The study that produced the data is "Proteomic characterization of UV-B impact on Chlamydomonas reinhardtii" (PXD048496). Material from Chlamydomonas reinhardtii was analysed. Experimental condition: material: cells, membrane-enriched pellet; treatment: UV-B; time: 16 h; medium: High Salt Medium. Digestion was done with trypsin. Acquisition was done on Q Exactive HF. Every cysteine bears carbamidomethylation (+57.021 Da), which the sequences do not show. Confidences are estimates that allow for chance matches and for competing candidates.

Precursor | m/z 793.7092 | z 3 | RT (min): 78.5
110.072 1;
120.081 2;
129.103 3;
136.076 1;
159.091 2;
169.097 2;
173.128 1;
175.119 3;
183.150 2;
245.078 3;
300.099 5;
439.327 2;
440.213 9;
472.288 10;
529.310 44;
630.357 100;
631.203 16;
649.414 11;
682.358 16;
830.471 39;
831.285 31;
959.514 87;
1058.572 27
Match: (-17.03)-QGMSDEEAFKQSVESITGPISR, fairly confident, 90%
Modified residues: cyclisation to pyroglutamate on the N-terminus | Formula: C100H159N27O38S | Monoisotopic mass: 2378.1060 Da | Backbone bonds with an ion: 9 of 21 | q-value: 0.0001 | Source protein: Acetohydroxy-acid reductoisomerase (CHLRE_10g434750v5, A8IAT4) | Location: 297-318 | Precursor neutral mass: 2378.106 Da
Labelled peaks:
175.119 y1
472.288 y4
529.310 y5
630.357 y6
830.471 y8
959.514 y9
300.099 b3
631.203 b6
831.285 b8
245.078 int DE
120.081 F immonium